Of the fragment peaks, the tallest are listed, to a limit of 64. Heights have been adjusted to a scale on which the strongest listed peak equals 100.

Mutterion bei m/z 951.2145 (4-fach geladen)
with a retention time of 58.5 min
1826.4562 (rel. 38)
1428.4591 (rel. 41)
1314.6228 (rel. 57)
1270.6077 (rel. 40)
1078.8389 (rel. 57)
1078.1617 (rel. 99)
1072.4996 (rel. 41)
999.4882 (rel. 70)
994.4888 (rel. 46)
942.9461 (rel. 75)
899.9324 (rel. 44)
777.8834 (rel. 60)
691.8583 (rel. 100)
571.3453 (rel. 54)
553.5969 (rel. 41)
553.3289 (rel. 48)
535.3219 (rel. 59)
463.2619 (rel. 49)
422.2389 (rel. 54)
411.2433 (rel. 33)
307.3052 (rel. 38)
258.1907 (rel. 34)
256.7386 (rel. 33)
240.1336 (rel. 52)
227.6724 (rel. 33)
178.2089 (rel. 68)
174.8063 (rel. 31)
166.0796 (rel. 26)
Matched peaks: 691.86 = y13++, 777.88 = y15++ +GN[Deamidated], 942.95 = y18++ +SGW, 999.49 = y19++ +I, 1314.62 = y25++, 571.35 = b6, 1270.61 = y24-NH3++, 240.13 = b3-H2O, 553.33 = b6-H2O
Sequence: VASISLPTSC[Carbamidomethyl]ASAGTQC[Carbamidomethyl]LISGWGN[Deamidated]TKSSGTSYPDVLK
Estimated confidence: 55%

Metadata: The sample material stems from Mycolicibacterium smegmatis. Recorded for this sample: material: cells; genotype: CarD-FLAG; treatment: anhydrotetracycline induction; dose: 1 ng/mL anhydrotetracycline; time: stationary phase (24 h); medium: Middlebrook 7H9 with 0.2% glycerol and 0.05% Tween 80; extract: anti-FLAG immunoprecipitation eluate. Digestion of the proteins employed trypsin. MS2 spectra: HCD, acquired on Orbitrap Fusion Lumos.